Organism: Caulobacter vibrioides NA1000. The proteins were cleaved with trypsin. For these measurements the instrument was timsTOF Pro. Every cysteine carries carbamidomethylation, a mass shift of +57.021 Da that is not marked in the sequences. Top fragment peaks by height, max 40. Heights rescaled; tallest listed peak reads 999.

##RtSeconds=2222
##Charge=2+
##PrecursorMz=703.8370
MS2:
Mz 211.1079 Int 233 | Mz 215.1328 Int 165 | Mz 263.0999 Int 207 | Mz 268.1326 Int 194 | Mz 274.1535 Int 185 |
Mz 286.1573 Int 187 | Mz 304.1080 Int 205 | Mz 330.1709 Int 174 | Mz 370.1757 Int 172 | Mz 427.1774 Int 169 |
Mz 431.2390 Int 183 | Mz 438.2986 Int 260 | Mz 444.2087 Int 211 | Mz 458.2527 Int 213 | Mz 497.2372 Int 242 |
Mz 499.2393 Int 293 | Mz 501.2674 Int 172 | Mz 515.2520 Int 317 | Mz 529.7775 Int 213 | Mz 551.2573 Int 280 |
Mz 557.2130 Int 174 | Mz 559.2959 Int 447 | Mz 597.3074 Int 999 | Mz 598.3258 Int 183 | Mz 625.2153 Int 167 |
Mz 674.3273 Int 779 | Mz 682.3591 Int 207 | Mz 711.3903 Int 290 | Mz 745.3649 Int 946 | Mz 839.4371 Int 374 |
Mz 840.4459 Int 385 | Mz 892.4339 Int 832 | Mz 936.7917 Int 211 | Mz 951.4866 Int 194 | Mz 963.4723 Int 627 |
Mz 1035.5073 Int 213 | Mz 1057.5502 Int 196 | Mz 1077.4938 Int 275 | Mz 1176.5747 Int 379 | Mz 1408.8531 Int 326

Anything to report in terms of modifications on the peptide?
None to report.

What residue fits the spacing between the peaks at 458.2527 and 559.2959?
The spacing of 101.0432 matches threonine (T), whose residue mass is 101.0477.

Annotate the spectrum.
{"458.2527": "y(3) +PWR", "559.2959": "y(4) +T", "674.3273": "y(5) +D", "745.3649": "y(6) +A", "892.4339": "y(7) +F", "963.4723": "y(8) +A", "1077.4938": "y(9) +N", "1176.5747": "y(10) +V", "330.1709": "b(3) +TEV", "444.2087": "b(4) +N", "515.2520": "b(5) +A", "427.1774": "b(4)-NH3", "497.2372": "b(5)-H2O"}

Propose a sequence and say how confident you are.
TEVNAFADTPWR
Est. probability: 0.99
Alternative assignments: none in contention

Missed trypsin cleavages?
Missed sites: 0.

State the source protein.
Regulator of CtrA degradation RcdA (rcdA, A0A0H3CD07), residues 2 to 13.

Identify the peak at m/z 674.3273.
That's y(5) at m/z 674.3273, in other words the last 5 residues (DTPWR), charge 1+.